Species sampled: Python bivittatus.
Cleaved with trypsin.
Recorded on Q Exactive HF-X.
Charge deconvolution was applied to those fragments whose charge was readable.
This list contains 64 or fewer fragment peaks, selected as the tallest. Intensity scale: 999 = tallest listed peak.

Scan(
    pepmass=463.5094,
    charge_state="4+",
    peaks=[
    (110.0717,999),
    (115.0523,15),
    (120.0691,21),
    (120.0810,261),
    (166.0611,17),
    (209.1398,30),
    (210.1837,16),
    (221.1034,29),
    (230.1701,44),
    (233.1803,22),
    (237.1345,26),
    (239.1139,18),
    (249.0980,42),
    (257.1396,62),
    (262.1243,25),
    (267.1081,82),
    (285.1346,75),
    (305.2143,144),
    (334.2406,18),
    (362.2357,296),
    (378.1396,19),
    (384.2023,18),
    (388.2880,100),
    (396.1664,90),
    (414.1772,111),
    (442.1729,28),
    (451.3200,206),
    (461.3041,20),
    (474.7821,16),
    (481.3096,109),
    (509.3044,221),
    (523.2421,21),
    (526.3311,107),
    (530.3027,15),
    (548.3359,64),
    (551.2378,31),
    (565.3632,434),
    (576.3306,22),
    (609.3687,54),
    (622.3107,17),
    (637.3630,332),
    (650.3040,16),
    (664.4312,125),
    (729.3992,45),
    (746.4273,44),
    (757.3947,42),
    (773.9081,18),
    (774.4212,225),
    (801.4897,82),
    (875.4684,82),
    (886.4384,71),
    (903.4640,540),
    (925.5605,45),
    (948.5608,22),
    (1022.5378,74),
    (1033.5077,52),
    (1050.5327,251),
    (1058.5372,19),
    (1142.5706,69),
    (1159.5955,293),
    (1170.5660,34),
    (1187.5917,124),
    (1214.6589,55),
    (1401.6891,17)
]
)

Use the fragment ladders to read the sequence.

The precursor at m/z 463.5094 with charge 4+ has a neutral mass of 1850.008 Da.

We read the y series from the C-terminus, starting from water plus a proton (19.018):
y1 451.3200: +432.3022 = K(+304.21)
y2 565.3632: +114.0432 = N
y3 664.4312: +99.0680 = V
y4 801.4897: +137.0585 = H
y5 948.5608: +147.0711 = F
y7 1214.6589: +266.0981 = maybe E + H; order not shown
Mass difference, last y ion to MH+: 636.36 = a stretch that the mass alone does not identify

Stepping through the b ions from the N-terminus, beginning from a proton (1.007):
b1 362.2357: +361.2284 = G with the terminal +304.21
b2 509.3044: +147.0687 = F
b3 637.3630: +128.0586 = Q
b4 774.4212: +137.0582 = H
b5 903.4640: +129.0428 = E
b6 1050.5327: +147.0687 = F
b7 1187.5917: +137.0590 = H
From the end of the b ladder to the whole peptide (MH+, less water): 645.41 = a stretch that the mass alone does not identify

The peptide in the match is [TMTpro]-GFQHEFHVNK[TMTpro], at 1850.008 Da by calculation.

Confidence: 99%
Peak annotations:
451.3200,y1 +K[TMTpro]
565.3632,y2 +N
664.4312,y3 +V
801.4897,y4 +H
948.5608,y5 +F
474.7821,y5++
1214.6589,y7 +HE
362.2357,b1 +[TMTpro]-G
509.3044,b2 +F
637.3630,b3 +Q
774.4212,b4 +H
903.4640,b5 +E
1050.5327,b6 +F
1187.5917,b7 +H
548.3359,y2-NH3
530.3027,y6-H2O++
757.3947,b4-NH3
886.4384,b5-NH3
1033.5077,b6-NH3
1170.5660,b7-NH3
334.2406,a1
481.3096,a2
609.3687,a3
746.4273,a4
875.4684,a5
1022.5378,a6
1159.5955,a7
209.1398,HV-CO internal
237.1345,HV internal
239.1139,HE-CO internal
249.0980,HE-H2O internal
257.1396,FH-CO internal
267.1081,HE internal
285.1346,FH internal
384.2023,FHV internal
396.1664,HEF-H2O internal
414.1772,HEF internal
551.2378,HEFH internal
110.0717,imm(H)
120.0810,imm(F)
305.2143,whole tag